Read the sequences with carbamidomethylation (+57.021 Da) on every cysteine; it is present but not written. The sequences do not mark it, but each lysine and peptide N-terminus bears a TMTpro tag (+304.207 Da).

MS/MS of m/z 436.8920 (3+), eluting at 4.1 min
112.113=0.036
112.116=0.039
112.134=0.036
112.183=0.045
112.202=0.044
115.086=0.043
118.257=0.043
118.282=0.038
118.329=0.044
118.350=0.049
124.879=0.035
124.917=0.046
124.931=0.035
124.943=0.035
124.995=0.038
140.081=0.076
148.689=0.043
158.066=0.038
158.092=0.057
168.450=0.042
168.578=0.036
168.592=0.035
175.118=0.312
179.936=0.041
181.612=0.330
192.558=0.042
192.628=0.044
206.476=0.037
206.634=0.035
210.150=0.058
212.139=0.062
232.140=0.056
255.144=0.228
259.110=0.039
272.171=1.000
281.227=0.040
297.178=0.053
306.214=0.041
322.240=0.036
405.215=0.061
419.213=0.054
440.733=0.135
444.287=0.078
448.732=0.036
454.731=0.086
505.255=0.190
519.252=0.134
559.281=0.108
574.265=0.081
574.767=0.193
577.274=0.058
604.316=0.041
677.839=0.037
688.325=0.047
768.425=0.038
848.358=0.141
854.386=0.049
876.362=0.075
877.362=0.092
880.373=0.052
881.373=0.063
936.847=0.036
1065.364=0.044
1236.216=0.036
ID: RCESAEPR
Match confidence: 99%
Calculated monoisotopic mass: 1307.6577 Da; Precursor mass error: -2.7 ppm; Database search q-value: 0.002; Organism: Homo sapiens
Peaks accounted for: 272.171 (y2); 175.118 (y1); 255.144 (y2-NH3); 848.358 (y7); 519.252 (b6(2+)); 559.281 (y5); 454.731 (b5(2+)); 158.092 (y1-NH3); 419.213 (b4(2+)); 688.325 (y6); 604.316 (b2-NH3)

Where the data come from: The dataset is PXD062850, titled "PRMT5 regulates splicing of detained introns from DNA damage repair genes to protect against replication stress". The material is from Homo sapiens. Urea lysis, reduction and alkylation, chloroform-methanol precipitation, LysC/trypsin digestion, TMT labelling, basic pH reversed-phase fractionation (96 concatenated to 24, 12 analysed), LC-MS/MS on Orbitrap Eclipse. Sample conditions: material: Merkel cell carcinoma cells. The proteins underwent trypsin digestion. Acquisition: HCD on Orbitrap Eclipse.